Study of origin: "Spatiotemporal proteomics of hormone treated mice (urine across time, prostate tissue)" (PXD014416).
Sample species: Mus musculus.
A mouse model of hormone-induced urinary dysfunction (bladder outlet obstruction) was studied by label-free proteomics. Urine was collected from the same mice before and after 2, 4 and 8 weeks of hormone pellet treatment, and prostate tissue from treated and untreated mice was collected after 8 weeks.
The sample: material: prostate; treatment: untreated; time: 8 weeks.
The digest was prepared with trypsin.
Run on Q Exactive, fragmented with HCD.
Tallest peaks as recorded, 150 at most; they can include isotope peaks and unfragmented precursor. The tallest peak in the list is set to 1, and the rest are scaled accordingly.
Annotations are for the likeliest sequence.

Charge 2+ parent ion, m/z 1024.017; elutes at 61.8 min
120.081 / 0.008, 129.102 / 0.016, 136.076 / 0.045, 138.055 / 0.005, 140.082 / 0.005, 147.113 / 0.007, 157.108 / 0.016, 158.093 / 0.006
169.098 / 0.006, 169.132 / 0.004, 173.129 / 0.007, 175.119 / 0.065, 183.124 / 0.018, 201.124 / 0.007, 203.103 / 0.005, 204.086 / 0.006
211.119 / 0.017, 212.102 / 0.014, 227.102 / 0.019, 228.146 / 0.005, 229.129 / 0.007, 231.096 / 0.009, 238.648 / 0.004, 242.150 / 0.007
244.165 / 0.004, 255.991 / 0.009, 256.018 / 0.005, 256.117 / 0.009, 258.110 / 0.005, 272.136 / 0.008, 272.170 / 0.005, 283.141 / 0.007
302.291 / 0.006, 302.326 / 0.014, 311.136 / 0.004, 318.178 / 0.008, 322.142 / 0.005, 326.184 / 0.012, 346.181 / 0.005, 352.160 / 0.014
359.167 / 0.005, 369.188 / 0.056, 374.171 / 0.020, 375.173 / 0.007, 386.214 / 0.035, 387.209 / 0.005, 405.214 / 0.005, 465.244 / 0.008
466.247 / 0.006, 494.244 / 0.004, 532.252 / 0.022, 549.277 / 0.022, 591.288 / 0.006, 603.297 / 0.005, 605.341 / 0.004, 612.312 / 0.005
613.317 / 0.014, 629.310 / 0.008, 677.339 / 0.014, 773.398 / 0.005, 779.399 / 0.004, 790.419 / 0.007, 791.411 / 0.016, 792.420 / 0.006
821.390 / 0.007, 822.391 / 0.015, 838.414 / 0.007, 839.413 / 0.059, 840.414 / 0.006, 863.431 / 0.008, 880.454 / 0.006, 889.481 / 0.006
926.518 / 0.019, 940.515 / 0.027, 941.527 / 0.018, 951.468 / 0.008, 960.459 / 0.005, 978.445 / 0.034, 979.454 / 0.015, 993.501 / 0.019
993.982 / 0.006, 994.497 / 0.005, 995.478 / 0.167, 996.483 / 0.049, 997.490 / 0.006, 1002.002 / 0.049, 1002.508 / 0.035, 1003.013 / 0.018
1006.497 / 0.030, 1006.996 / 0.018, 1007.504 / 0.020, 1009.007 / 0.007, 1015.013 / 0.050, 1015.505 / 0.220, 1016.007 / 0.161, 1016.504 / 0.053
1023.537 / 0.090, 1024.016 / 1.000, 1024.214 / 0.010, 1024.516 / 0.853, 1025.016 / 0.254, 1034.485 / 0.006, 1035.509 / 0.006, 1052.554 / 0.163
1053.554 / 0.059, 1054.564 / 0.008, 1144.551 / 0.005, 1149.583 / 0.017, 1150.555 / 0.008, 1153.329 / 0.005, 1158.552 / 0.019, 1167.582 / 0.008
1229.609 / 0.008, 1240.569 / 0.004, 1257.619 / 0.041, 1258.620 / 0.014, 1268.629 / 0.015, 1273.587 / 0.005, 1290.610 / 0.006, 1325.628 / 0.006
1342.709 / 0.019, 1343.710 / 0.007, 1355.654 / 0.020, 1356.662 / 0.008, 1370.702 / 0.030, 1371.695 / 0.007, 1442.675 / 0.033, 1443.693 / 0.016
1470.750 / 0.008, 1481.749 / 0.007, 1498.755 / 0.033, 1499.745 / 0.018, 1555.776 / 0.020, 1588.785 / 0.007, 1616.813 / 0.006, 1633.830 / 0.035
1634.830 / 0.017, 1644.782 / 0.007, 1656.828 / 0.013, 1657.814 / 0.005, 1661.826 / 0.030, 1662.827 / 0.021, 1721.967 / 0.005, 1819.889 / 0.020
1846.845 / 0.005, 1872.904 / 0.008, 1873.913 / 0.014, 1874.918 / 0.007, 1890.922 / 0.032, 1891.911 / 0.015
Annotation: [(1024.016, "prec(2+)"), (1024.516, "prec(2+) M+1"), (1025.016, "prec(2+) M+2"), (1015.505, "prec-NH3(2+)"), (995.478, "b9"), (1052.554, "y8"), (1016.007, "prec-NH3(2+) M+1"), (175.119, "y1"), (1053.554, "y8 M+1"), (369.188, "y3-NH3"), (1016.504, "prec-NH3(2+) M+2"), (1015.013, "prec-H2O(2+)"), (996.483, "b9 M+1"), (136.076, "immonium Y"), (1257.619, "b11"), (386.214, "y3"), (1633.830, "a14"), (978.445, "b9-NH3"), (1498.755, "b13"), (1442.675, "y12"), (1890.922, "y16"), (1661.826, "b14"), (1370.702, "b12"), (549.277, "y4"), (532.252, "y4-NH3"), (1662.827, "b14 M+1"), (1819.889, "y15"), (1355.654, "y11"), (1555.776, "y13"), (1342.709, "a12"), (1158.552, "b10"), (1149.583, "y9-H2O"), (211.119, "b2-NH3"), (1634.830, "a14 M+1"), (157.108, "y1-H2O"), (1891.911, "y16 M+1"), (979.454, "b9-NH3 M+1"), (1268.629, "y10"), (677.339, "y5"), (1873.913, "y16-NH3"), (212.102, "internal PN"), (1258.620, "b11 M+1"), (1656.828, "y14"), (1167.582, "y9"), (1150.555, "y9-NH3"), (629.310, "b11(2+)"), (1054.564, "y8 M+2"), (863.431, "b8-NH3"), (1356.662, "y11 M+1"), (1872.904, "b16"), (272.136, "y2-NH3"), (1874.918, "y16-NH3 M+1"), (242.150, "internal LQ"), (201.124, "internal LS"), (173.129, "internal LS-CO"), (1644.782, "b14-NH3"), (1343.710, "a12 M+1"), (1371.695, "b12 M+1"), (790.419, "y6"), (158.093, "y1-NH3"), (880.454, "b8"), (997.490, "b9 M+2"), (889.481, "y7"), (773.398, "y6-NH3"), (228.146, "b2"), (405.214, "internal LQY"), (779.399, "b7"), (605.341, "b5")]
Putative peptide: RAYTLSSTDYVLQYPNR (firm)
Calculated monoisotopic mass: 2046.0171 Da; Matched intensity: 81%; Cleavages seen: 15 of 16; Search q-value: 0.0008; Precursor neutral mass: 2046.019 Da; Peptide ends: one end was not made by the enzyme